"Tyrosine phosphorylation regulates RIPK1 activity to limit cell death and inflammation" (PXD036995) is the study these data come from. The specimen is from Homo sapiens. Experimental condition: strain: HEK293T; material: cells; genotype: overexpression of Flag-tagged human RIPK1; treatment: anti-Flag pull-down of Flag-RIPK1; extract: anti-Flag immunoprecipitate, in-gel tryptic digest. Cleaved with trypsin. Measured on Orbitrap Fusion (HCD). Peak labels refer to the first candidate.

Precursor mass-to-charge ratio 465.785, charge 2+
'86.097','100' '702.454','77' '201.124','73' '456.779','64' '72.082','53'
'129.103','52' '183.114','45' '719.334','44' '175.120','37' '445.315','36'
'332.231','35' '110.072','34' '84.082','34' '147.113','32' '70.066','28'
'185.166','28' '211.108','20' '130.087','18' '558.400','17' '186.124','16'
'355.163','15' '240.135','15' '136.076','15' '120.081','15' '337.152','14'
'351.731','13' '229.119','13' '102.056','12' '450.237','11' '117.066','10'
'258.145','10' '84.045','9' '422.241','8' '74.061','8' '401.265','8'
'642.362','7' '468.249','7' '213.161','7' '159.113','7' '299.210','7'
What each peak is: 147.11 = y1, 332.23 = y3, 445.32 = y4, 558.40 = y5, 702.45 = y7, 351.73 = y7(2+), 401.27 = y8(2+), 229.12 = b2, 129.10 = y1-H2O, 130.09 = y1-NH3, 211.11 = b2-H2O, 355.16 = b4-H2O, 468.25 = b5-H2O, 102.06 = a1, 201.12 = a2, 258.15 = a3, 456.78 = p-H2O(2+), 186.12 = GK internal, 299.21 = IGK internal, 72.08 = V immonium, 84.05 = E-H2O immonium, 84.08 = K-NH3 immonium, 86.10 = L/I immonium
Proposed sequence: EVGSIIGKK
ID confidence: firm, 99%
Not ruled out: n/a
Molecular formula: C41H75N11O13; Calculated mass: 929.5546 Da; Matched intensity: 68%